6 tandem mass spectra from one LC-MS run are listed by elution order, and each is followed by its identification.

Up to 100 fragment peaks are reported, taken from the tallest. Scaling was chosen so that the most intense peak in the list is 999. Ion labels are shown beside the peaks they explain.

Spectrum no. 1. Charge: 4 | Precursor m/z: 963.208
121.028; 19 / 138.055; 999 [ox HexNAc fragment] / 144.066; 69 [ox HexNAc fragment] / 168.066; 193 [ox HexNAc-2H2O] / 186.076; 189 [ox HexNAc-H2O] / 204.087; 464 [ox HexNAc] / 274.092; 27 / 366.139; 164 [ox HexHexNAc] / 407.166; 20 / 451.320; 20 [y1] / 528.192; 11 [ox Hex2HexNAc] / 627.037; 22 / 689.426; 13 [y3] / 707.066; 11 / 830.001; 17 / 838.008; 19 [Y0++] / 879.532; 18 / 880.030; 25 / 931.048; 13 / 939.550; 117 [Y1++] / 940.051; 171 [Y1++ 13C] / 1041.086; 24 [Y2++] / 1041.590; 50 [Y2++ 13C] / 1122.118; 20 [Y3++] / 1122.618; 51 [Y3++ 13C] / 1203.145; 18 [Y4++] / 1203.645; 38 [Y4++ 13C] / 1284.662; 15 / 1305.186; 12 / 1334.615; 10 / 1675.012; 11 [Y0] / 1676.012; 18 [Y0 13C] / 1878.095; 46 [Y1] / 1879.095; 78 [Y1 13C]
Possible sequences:
#1 [TMTpro]-QVIQNVTHK[TMTpro] with an N-glycan of about 2175 Da, composition not settled	0.90

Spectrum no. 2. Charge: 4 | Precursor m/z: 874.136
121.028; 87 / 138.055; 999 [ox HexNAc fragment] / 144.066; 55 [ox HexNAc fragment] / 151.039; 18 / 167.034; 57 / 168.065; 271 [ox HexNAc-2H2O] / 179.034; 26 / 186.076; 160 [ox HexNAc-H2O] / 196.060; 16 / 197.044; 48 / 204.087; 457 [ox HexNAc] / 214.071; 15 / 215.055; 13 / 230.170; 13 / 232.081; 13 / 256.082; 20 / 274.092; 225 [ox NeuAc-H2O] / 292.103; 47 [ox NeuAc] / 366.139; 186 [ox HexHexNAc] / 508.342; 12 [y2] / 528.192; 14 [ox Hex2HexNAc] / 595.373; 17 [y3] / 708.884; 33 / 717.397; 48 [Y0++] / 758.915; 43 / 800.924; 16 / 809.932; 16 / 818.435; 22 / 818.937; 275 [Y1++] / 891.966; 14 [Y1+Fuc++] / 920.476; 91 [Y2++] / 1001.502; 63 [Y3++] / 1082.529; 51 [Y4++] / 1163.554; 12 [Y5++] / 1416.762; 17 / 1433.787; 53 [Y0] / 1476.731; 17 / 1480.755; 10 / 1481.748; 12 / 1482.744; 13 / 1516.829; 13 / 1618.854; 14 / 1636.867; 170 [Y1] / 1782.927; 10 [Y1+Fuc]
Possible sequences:
#1 [TMTpro]-EN[Glycan:HexNAc4Hex5Fuc1NeuAc1]GSFSGK[TMTpro]	0.90
Bonds covered: 2 of 7 | Protein match: Target of Nesh-SH3 (ABI3BP, Q7Z7G0) | Position in protein: 870-877 | Order not fixed by the main ion series: E1-F5, G7-K8

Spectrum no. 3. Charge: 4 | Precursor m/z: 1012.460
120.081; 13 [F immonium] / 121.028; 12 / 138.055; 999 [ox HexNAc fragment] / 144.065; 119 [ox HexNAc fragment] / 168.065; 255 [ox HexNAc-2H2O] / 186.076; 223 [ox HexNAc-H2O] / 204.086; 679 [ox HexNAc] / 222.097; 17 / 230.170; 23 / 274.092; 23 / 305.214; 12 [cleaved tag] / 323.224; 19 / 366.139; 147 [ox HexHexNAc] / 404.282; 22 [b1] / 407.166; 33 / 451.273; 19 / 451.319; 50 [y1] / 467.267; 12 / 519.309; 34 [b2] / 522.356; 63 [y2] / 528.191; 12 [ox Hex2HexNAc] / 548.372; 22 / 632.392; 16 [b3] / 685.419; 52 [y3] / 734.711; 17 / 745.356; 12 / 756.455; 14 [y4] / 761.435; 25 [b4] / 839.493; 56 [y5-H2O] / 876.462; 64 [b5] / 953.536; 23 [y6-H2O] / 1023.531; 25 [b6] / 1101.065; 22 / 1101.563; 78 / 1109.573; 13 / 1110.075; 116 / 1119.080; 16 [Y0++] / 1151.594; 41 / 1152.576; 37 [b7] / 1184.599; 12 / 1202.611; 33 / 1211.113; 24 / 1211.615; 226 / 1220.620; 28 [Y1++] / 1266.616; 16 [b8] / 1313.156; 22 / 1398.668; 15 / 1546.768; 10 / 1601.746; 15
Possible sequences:
#1 [TMTpro]-VDLEDFENNTAYAK[TMTpro] carrying about 1810 Da of N-glycan of unsettled composition	0.90

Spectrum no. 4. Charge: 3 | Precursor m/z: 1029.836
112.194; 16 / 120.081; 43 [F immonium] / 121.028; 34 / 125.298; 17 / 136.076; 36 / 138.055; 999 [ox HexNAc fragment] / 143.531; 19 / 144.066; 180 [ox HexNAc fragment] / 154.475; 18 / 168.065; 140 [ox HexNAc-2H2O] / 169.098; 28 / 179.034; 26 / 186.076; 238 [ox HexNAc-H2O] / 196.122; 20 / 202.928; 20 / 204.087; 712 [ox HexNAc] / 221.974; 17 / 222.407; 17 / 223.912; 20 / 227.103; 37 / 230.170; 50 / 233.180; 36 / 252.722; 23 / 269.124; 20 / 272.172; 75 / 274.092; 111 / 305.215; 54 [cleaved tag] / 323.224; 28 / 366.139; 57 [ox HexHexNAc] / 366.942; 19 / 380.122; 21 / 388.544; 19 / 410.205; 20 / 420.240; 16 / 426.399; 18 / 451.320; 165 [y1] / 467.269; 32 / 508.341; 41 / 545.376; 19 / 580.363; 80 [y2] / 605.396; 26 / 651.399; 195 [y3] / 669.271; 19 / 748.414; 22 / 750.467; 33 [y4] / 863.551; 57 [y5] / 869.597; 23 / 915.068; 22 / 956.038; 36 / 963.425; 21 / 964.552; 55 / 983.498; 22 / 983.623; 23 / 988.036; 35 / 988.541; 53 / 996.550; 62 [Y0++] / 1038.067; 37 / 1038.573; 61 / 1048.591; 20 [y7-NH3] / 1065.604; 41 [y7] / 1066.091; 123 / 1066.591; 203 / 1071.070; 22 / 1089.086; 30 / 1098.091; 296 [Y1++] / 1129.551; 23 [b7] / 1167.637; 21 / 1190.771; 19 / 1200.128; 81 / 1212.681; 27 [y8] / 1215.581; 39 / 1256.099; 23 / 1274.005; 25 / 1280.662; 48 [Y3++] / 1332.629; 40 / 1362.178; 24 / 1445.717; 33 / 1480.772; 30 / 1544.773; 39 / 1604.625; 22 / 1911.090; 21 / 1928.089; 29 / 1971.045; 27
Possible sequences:
#1 [TMTpro]-N[Glycan:HexNAc3Hex3]M[Oxidation]TLFSDLVAEK[TMTpro]	0.90
Bonds covered: 7 of 11 | Protein match: Collagen alpha-2(VI) chain (COL6A2, P12110) | Position in protein: 785-796 | Order not fixed by the main ion series: N1-L4, S6-D7

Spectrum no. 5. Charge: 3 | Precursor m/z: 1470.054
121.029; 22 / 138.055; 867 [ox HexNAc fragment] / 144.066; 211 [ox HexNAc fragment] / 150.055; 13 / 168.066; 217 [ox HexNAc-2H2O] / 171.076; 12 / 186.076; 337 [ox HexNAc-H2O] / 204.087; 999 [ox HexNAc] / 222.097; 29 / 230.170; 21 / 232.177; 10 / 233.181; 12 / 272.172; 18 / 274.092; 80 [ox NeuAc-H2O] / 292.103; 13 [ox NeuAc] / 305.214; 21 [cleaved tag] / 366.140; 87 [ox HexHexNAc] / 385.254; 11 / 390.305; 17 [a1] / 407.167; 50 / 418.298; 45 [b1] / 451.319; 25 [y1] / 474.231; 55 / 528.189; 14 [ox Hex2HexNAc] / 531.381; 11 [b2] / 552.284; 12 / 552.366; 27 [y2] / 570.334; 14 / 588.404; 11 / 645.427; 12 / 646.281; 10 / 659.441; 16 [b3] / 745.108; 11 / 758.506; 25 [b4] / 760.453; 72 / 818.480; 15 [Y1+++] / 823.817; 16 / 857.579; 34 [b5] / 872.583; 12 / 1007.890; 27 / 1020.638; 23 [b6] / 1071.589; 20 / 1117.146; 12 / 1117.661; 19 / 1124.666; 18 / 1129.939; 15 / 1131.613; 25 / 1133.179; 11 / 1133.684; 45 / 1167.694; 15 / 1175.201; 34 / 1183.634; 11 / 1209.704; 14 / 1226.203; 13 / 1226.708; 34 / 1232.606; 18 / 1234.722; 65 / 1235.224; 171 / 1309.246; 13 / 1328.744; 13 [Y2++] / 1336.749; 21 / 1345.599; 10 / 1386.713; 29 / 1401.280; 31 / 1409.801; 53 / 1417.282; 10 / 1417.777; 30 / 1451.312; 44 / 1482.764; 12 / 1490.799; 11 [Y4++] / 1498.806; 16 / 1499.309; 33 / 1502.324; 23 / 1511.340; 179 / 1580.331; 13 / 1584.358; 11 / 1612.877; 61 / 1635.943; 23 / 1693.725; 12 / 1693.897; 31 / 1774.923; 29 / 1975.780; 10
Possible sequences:
#1 [TMTpro]-LLQVVYLHSNN[Glycan:HexNAc6Hex4NeuAc1]ITK[TMTpro]	0.90
Bonds covered: 8 of 13 | Protein match: Biglycan (BGN, P21810) | Position in protein: 301-314 | Order not fixed by the main ion series: L7-I12

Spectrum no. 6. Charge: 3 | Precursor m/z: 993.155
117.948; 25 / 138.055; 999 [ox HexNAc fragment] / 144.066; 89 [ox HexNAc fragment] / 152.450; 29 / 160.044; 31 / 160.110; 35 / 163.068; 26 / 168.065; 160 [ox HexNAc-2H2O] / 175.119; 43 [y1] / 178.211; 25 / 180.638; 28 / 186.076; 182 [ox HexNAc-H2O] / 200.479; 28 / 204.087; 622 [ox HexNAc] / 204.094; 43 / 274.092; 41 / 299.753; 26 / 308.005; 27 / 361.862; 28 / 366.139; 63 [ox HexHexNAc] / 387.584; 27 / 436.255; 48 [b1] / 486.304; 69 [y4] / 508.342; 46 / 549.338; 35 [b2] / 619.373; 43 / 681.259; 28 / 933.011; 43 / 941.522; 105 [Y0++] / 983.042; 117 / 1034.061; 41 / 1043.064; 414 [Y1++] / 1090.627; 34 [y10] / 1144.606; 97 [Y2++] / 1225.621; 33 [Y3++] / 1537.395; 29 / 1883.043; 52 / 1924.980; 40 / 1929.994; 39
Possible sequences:
#1 [TMTpro]-MIEN[Glycan:HexNAc3Hex3]GSLSFLPTLR	0.90
Bonds covered: 5 of 13 | Protein match: Biglycan (BGN, P21810) | Position in protein: 267-280 | Order not fixed by the main ion series: E3-N4, G5-L10, P11-L13

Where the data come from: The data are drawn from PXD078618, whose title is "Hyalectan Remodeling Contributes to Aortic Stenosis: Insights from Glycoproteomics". Sampled organism(s): Homo sapiens. Sample details: material: aortic valve leaflet; extract: guanidine HCl extract, glycopeptide enriched (HILIC-Z); multiplexed groups: control valve, noncalcified and calcified regions of diseased valve, pooled reference. Peptides were generated by digestion with trypsin. Fragment spectra were generated by HCD and measured on Orbitrap Ascend.